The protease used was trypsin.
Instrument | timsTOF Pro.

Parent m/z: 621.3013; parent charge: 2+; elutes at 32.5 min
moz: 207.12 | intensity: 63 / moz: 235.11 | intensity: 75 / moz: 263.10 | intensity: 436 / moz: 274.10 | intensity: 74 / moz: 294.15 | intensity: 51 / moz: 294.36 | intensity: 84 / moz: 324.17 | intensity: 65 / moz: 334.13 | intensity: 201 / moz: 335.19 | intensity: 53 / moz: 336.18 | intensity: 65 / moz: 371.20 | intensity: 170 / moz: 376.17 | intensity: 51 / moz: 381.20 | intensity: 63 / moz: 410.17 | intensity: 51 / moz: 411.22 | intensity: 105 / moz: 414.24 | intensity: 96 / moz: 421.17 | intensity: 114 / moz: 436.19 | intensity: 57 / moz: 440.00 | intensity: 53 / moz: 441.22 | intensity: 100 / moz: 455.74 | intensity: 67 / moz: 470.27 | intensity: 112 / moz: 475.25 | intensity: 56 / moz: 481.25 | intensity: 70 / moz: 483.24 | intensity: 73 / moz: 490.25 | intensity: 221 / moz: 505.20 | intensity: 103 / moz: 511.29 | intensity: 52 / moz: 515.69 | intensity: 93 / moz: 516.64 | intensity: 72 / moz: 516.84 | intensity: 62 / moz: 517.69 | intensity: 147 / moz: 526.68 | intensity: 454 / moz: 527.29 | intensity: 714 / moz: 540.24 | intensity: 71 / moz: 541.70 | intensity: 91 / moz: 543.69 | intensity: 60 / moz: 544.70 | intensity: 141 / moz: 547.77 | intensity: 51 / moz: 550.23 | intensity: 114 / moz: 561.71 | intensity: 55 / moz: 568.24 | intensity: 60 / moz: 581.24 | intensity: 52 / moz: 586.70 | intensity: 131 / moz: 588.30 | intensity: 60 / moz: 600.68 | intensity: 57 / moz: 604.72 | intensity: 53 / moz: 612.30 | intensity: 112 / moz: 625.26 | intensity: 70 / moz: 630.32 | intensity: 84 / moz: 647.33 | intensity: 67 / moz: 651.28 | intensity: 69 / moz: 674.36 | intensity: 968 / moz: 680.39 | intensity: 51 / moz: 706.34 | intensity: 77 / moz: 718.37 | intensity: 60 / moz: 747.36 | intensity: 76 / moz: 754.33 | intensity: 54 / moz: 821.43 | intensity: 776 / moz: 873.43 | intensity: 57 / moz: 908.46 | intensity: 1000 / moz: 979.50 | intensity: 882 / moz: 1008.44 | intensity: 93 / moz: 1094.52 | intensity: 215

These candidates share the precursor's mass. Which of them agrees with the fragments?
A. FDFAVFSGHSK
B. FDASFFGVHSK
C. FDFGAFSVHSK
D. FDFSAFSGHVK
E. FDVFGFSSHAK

Option B. Tally of matched b and y ions: 9 for A, 16 for B, 9 for C, 9 for D and 5 for E.

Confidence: almost certain
Fragment matches: 263.10: b2; 274.10: int DAS; 294.15: int GVH; 324.17: int VHS; 334.13: b3; 371.20: y3; 411.22: y7 2+; 421.17: b4; 441.22: int FGVH; 470.27: y4; 481.25: y9-H2O 2+; 490.25: y9 2+; 527.29: y5; 540.24: a5; 547.77: y10 2+; 550.23: b5-H2O; 568.24: b5; 612.30: precursor-H2O 2+; 674.36: y6; 754.33: b7-H2O; 821.43: y7; 908.46: y8; 979.50: y9; 1008.44: b9; 1094.52: y10